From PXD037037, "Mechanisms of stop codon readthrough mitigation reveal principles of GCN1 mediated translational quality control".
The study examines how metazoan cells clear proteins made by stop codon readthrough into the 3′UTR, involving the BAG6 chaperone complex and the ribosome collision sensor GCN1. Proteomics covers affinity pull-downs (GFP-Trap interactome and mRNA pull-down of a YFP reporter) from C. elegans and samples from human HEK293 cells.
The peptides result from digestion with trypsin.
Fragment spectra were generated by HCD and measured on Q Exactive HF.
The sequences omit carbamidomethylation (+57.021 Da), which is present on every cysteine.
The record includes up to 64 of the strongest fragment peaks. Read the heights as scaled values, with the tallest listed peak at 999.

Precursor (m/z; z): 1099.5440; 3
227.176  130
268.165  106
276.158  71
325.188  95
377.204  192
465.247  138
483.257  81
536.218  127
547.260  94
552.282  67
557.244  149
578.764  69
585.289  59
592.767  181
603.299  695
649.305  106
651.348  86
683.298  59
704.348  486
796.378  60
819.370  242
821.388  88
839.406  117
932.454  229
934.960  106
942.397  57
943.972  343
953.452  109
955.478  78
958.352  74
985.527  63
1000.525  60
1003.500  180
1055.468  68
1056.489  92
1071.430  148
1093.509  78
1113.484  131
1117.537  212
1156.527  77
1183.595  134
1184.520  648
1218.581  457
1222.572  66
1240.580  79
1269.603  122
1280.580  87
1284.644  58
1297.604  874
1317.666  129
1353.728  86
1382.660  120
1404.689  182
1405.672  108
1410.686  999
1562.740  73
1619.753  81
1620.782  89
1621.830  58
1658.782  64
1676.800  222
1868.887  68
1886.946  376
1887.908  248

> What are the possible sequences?
IIEGAMSHNCAIIPIGGGTSVTNALDTPETEK
Probability correct: 99%
Runners-up: none close

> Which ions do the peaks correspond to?
b2: 227.176
int PIG: 268.165
y2: 276.158
int PIGG: 325.188
y3: 377.204
int PIGGGT: 483.257
b10^2: 557.244
y5-H2O: 585.289
b11^2: 592.767
y5: 603.299
b12^2: 649.305
y6: 704.348
y7: 819.370
b8-H2O: 821.388
b8: 839.406
y8: 932.454
y19-H2O^2: 934.960
y19^2: 943.972
b9: 953.452
y20^2: 1000.525
y9: 1003.500
b10: 1113.484
y10: 1117.537
a11: 1156.527
b11: 1184.520
y11: 1218.581
a12: 1269.603
b12-NH3: 1280.580
b12: 1297.604
y12: 1317.666
y13: 1404.689
b13: 1410.686
y15: 1562.740
y17-H2O: 1658.782
y17: 1676.800
y19: 1886.946

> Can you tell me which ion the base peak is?
The peak at m/z 1410.686 comes from b13, that is, the first 13 residues (IIEGAMSHNCAII), charge 1+.

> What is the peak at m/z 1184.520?
m/z 1184.520 is b11: the first 11 residues (IIEGAMSHNCA), charge 1+.

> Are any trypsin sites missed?
There are none.